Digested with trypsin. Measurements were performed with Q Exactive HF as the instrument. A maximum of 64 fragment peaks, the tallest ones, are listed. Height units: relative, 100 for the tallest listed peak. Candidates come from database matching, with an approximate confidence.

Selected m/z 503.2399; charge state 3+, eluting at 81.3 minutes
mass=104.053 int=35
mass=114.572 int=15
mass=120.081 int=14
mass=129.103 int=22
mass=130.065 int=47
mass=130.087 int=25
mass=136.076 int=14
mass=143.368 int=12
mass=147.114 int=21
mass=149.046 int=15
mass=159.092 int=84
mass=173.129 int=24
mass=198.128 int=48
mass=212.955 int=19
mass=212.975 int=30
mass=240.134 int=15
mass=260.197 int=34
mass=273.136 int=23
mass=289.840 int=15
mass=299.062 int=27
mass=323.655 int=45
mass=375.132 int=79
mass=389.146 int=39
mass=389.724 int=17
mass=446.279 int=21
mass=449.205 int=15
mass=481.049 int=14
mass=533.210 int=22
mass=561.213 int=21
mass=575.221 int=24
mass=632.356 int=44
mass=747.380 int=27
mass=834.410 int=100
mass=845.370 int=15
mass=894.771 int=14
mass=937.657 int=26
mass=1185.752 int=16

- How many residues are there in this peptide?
  Number of residues: 11.

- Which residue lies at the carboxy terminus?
  It is lysine (K).

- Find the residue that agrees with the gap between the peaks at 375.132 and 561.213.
  The spacing comes out at 186.081. That corresponds to tryptophan (W), residue mass 186.079.

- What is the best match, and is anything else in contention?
  MENWLSDWWLK
Conf.: 0.99
Lower-ranked matches: none

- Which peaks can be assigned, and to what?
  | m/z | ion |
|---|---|
| 104.053 | M immonium |
| 129.103 | y1-H2O |
| 130.087 | y1-NH3 |
| 147.114 | y1 |
| 159.092 | W immonium |
| 260.197 | y2 |
| 375.132 | b3 |
| 389.146 | int(SDW) |
| 446.279 | y3 |
| 561.213 | b4 |
| 575.221 | int(SDWW) |
| 632.356 | y4 |
| 747.380 | y5 |
| 834.410 | y6 |